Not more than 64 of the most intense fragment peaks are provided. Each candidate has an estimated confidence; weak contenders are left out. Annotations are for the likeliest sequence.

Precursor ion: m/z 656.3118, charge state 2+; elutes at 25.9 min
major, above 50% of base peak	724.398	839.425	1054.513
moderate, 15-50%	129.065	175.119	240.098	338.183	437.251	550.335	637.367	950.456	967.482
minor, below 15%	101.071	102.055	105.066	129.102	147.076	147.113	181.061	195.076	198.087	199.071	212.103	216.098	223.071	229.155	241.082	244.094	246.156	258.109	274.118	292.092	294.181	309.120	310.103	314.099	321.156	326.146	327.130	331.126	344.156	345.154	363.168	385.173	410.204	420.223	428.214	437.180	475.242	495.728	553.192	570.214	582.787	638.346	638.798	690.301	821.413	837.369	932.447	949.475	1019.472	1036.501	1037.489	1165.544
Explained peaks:
175.119 → y1 +R
338.183 → y2 +Y
437.251 → y3 +V
550.335 → y4 +L
637.367 → y5 +S
724.398 → y6 +S
839.425 → y7 +D
967.482 → y8 +Q
1054.513 → y9 +S
258.109 → b2 +EQ
321.156 → y2-NH3
821.413 → y7-H2O
949.475 → y8-H2O
950.456 → y8-NH3
475.242 → y8-H2O++
1036.501 → y9-H2O
1037.489 → y9-NH3
1165.544 → y10-NH3
582.787 → y10-H2O++
240.098 → b2-H2O
241.082 → b2-NH3
327.130 → b3-H2O
570.214 → b5-H2O
102.055 → a1
198.087 → int. QS-H2O
216.098 → int. QS
244.094 → int. QD
326.146 → int. QSQ-H2O
331.126 → int. SQD
344.156 → int. QSQ
101.071 → imm Q
Leading candidate: EQSQDSSLVYR, probability 99%
Formula: C54H86N16O22 | Calculated mass: 1310.6103 Da | Precursor mass error: -0.9 ppm | Intensity explained: 78% | Bonds covered: 9 of 10 | Protein: Arginine decarboxylase (TGME49_280700, A0A125YK43) | Residues: 318-328 | Organism: Toxoplasma gondii | Neutral mass: 1310.609 Da

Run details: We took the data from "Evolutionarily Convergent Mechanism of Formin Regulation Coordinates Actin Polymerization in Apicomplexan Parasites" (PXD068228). Organism(s): Toxoplasma gondii ME49. Conditions of this sample: strain: ME49; extract: in-gel tryptic digest. Proteins were cut into peptides with trypsin. The mass spectrometer was Orbitrap Eclipse.